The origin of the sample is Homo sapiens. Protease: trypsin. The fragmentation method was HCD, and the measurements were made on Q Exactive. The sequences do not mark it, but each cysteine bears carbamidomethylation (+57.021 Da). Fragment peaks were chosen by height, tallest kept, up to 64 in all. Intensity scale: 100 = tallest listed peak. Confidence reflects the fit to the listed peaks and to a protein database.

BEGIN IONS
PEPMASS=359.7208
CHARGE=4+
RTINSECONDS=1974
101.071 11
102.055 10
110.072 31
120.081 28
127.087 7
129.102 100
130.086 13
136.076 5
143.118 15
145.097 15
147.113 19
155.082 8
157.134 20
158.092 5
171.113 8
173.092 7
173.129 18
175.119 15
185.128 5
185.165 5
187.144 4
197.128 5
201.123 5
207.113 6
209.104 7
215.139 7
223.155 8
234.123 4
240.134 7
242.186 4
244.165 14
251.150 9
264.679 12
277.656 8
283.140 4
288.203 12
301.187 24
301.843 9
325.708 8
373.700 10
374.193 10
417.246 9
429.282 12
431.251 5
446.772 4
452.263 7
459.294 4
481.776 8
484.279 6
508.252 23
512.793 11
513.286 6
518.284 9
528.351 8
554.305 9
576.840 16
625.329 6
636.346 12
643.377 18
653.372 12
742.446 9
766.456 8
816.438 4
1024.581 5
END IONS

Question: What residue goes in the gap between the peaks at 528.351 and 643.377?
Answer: They sit 115.026 apart, and that matches aspartate (D) (residue mass 115.027).

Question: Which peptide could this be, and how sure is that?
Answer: {"VALKGPQVDVKGPK": "high"}

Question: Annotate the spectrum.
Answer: 101.071 (imm Q) | 129.102 (y1-H2O) | 130.086 (y1-NH3) | 143.118 (a2) | 147.113 (y1) | 171.113 (b2) | 244.165 (y2) | 264.679 (y5²⁺) | 283.140 (GPQ internal) | 301.187 (y3) | 429.282 (y4) | 484.279 (y9²⁺) | 512.793 (y10²⁺) | 528.351 (y5) | 576.840 (y11²⁺) | 643.377 (y6) | 742.446 (y7) | 1024.581 (y10)